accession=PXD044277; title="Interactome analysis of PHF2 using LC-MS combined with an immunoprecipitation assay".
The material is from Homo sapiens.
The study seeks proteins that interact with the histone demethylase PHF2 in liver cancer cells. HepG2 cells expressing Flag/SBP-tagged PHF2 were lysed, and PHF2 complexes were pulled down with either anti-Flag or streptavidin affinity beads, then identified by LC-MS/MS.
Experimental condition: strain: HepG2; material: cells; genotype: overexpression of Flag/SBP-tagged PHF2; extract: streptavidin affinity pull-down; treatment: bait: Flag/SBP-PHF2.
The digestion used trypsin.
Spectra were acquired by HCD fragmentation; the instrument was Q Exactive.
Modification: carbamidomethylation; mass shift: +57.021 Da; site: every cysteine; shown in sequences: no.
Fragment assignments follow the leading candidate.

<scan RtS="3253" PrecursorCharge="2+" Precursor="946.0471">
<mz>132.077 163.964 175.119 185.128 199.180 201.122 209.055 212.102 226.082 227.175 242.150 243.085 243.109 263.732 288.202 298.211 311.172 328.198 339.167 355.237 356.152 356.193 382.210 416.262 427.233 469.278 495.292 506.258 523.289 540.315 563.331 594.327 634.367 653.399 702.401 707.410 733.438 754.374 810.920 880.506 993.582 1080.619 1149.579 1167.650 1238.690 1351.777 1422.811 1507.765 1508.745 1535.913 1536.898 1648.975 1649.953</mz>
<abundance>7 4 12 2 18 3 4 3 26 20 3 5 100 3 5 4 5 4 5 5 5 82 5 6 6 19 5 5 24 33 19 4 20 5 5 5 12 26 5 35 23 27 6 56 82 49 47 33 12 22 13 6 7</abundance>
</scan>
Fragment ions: 175.119 = y1+ +R | 288.202 = y2+ +L | 416.262 = y3+ +Q | 563.331 = y4+ +F | 634.367 = y5+ +A | 733.438 = y6+ +V | 880.506 = y7+ +F | 993.582 = y8+ +L | 1080.619 = y9+ +S | 1167.650 = y10+ +S | 1238.690 = y11+ +A | 1351.777 = y12+ +I | 1422.811 = y13+ +A | 1535.913 = y14+ +L | 1648.975 = y15+ +L | 243.109 = b2+ +NQ | 356.193 = b3+ +L | 469.278 = b4+ +L | 540.315 = b5+ +A | 653.399 = b6+ +I | 226.082 = b2-NH3+ | 339.167 = b3-NH3+ | 523.289 = b5-NH3+ | 707.410 = b7-NH3+ | 328.198 = a3+ | 185.128 = LA internal | 199.180 = LL-CO internal | 201.122 = SL internal | 227.175 = LL internal | 242.150 = QL internal | 298.211 = LLA internal | 355.237 = QLL internal
Candidates, best first:
* NQLLAIASSLFVAFQLR, probability 99%
Formula: C88H143N23O23; Explained intensity: 82%; Protein's organism: Homo sapiens; Observed mass: 1890.080 Da